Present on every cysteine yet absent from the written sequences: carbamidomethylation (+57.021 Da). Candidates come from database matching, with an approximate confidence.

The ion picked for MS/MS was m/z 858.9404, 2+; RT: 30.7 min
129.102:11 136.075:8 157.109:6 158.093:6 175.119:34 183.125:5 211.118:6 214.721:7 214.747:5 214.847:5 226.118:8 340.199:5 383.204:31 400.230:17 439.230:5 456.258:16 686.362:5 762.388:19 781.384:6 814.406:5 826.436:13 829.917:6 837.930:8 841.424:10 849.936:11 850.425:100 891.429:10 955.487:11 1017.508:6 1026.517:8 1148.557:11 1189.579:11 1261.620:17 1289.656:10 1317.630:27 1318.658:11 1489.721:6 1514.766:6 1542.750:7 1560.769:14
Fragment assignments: 850.425 -> parent-NH3++, 175.119 -> y1+, 383.204 -> y4-NH3+, 1317.630 -> b12+, 1261.620 -> y12+, 400.230 -> y4+, 456.258 -> b4+, 1560.769 -> y15+, 849.936 -> parent-H2O++, 1289.656 -> a12+, 226.118 -> internal PGA, 136.075 -> imm(Y), 1542.750 -> b15+, 1514.766 -> a15+, 1489.721 -> y14+, 158.093 -> y1-NH3+, 211.118 -> b2-NH3+, 157.109 -> y1-H2O+, 439.230 -> b4-NH3+
Candidate: RAVELGAQEAYEPGAR (probable, 85%) / RAVELGAEQAYEPGAR (outside chance, 5%)
Molecular formula: C73H117N23O25; Protein's organism: Streptomyces peucetius; Measured neutral mass: 1715.866 Da; Residues the ladder does not order: V3-E4, L5-E12, P13-A15

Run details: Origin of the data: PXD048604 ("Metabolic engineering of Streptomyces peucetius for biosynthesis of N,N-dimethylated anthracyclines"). Sample species: Streptomyces peucetius subsp. caesius. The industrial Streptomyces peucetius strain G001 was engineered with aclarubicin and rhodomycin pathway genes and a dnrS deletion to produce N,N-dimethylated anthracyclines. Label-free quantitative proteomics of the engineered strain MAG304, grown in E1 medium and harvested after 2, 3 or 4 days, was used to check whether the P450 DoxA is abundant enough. Digestion of the proteins employed trypsin. Fragmentation: HCD; instrument: Q Exactive HF.